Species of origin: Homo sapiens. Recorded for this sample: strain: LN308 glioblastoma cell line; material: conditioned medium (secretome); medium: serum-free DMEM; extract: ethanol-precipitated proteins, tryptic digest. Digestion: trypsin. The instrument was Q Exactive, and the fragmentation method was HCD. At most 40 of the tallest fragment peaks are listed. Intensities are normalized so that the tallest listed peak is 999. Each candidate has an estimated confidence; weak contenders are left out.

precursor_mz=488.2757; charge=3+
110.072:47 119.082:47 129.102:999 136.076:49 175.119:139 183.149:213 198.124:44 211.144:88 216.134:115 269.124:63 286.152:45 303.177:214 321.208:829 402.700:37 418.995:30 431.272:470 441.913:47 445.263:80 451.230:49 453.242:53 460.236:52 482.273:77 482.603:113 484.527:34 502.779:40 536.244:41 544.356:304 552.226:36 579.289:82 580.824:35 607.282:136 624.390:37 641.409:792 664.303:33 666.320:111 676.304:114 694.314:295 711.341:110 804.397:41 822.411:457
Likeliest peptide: ERYSASKPLKGAR - 0.99
Monoisotopic mass: 1461.8052 Da
Precursor error: +0.0 ppm
Matched intensity: 77%
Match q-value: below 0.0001
Protein: Adenosylhomocysteinase (AHCY, P23526)
Location: 37-49
Protein's organism: Homo sapiens
Precursor neutral mass: 1461.805 Da
Peak assignments: [(321.208, "y6++"), (641.409, "y6+"), (431.272, "y4+"), (822.411, "b7+"), (544.356, "y5+"), (694.314, "b6+"), (303.177, "y3+"), (183.149, "PL-CO internal"), (175.119, "y1+"), (607.282, "b5+"), (216.134, "SK internal"), (676.304, "b6-H2O+"), (482.603, "p-NH3+++"), (666.320, "a6+"), (211.144, "PL internal"), (579.289, "a5+"), (445.263, "y12+++"), (482.273, "p-H2O+++"), (269.124, "b2-NH3+"), (460.236, "b8++"), (451.230, "b8-H2O++"), (136.076, "imm(Y)"), (286.152, "b2+"), (198.124, "SK-H2O internal"), (536.244, "b4+"), (804.397, "b7-H2O+"), (402.700, "b7-H2O++"), (580.824, "b10++")]